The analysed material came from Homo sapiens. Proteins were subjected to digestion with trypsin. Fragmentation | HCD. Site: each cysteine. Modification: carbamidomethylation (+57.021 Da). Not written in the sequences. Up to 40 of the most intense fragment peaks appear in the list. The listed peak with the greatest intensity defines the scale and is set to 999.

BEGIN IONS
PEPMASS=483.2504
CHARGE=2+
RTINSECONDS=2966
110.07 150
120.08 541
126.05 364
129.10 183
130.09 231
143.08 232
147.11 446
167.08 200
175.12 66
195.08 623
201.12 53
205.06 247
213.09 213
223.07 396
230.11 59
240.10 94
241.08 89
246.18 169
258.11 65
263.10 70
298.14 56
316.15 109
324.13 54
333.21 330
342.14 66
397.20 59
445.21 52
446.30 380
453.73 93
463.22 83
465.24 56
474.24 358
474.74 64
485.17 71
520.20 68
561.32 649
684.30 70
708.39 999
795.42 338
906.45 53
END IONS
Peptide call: [Acetyl]-QSFDLSVK (prob. 0.99)
PTMs: acetylation on the N-terminus | Elemental formula: C43H68N10O15 | Source protein: Apolipoprotein B-100 (APOB, P04114) | Protein positions: 3167-3174 | Order taken from the database: none
Ions assigned: [(120.08, "Imm-F"), (129.10, "y1-H2O"), (130.09, "y1-NH3"), (143.08, "a1"), (147.11, "y1"), (201.12, "int LS"), (240.10, "b2-H2O"), (241.08, "b2-NH3"), (246.18, "y2"), (258.11, "b2"), (263.10, "int FD"), (298.14, "int DLS-H2O"), (316.15, "int DLS"), (333.21, "y3"), (446.30, "y4"), (463.22, "int SFDL"), (474.24, "prec-H2O²⁺"), (474.74, "prec-NH3²⁺"), (520.20, "b4"), (561.32, "y5"), (708.39, "y6"), (795.42, "y7")]